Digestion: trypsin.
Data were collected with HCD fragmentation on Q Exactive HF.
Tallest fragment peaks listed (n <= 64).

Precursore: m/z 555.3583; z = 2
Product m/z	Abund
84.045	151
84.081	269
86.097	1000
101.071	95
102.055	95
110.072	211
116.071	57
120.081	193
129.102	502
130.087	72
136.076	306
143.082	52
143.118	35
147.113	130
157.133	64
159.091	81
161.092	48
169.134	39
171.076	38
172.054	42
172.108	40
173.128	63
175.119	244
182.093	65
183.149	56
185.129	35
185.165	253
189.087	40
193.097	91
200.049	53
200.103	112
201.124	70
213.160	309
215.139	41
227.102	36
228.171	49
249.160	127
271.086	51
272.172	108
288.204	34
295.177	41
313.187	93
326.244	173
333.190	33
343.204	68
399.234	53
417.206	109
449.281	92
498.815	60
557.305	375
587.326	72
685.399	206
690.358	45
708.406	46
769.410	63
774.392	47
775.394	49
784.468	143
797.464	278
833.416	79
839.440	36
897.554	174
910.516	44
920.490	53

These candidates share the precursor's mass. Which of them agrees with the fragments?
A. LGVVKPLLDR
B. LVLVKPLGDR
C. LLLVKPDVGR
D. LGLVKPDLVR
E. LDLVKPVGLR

B, namely LVLVKPLGDR. The b and y ions that match come to 2 for A, 10 for B, 2 for C, 2 for D and 3 for E.

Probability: 99%
Explained peaks: 86.097 immonium L/I, 557.305 y5+, 213.160 b2+, 84.081 immonium K-NH3, 185.165 a2+, 175.119 y1+, 685.399 y6+, 897.554 y8+, 326.244 b3+, 784.468 y7+, 449.281 y8++, 343.204 y6++, 498.815 y9++